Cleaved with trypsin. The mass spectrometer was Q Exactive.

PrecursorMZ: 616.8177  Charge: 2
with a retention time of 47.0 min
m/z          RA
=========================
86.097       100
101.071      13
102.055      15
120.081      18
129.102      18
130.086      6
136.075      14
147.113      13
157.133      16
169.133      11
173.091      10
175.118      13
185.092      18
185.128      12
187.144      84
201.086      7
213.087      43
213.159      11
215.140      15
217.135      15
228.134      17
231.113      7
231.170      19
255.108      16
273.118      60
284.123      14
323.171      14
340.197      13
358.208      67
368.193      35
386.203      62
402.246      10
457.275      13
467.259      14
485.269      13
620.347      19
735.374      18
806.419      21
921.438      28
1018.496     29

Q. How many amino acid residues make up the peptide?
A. The peptide is 12 residues long.

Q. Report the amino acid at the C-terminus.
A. Arginine, R.

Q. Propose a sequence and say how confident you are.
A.
1. TLPDADAFGVAR (99%)

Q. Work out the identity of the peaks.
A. [(175.118, "y1"), (402.246, "y4"), (620.347, "y6"), (735.374, "y7"), (368.193, "y7^2+"), (806.419, "y8"), (921.438, "y9"), (1018.496, "y10"), (215.140, "b2"), (187.144, "a2"), (185.092, "int(PD-CO)"), (213.087, "int(PD)"), (228.134, "int(GVA)"), (284.123, "int(PDA)"), (86.097, "Imm-L/I"), (120.081, "Imm-F")]

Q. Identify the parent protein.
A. Alanine racemase, biosynthetic (alr, Q8X5V2), residues 48 to 59.